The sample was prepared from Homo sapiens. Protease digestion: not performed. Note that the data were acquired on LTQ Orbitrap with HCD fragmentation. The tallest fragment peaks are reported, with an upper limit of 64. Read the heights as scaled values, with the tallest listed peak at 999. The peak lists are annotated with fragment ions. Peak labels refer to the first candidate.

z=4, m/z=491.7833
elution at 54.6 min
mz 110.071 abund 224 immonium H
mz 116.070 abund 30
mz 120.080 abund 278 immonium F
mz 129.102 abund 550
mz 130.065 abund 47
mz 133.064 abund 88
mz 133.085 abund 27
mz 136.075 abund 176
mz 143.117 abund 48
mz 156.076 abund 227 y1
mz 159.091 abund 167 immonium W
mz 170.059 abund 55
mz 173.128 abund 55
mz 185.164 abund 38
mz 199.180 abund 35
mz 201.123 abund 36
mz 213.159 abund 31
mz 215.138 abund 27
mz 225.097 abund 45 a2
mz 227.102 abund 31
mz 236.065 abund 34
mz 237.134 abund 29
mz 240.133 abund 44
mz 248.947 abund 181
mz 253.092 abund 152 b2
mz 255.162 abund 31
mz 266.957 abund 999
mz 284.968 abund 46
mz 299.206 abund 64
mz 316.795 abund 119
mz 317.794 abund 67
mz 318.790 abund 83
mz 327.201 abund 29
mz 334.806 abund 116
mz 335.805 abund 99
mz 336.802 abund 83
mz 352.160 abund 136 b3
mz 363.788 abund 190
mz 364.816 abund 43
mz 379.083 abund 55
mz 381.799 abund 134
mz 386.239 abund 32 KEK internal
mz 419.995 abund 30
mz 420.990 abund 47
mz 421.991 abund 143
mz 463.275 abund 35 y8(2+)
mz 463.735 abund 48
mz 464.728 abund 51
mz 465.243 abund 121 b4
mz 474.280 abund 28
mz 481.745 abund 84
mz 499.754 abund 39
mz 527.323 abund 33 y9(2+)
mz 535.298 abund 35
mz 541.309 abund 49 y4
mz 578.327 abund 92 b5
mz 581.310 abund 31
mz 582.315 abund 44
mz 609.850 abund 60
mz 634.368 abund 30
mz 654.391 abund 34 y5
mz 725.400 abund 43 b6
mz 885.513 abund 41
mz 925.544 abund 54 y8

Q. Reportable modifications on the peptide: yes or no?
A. No, nothing to report.

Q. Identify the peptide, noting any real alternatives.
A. {"DHVLLFWKSLALKEKH": 0.99}

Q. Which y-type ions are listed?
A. y1, y4, y5, y8 and y9.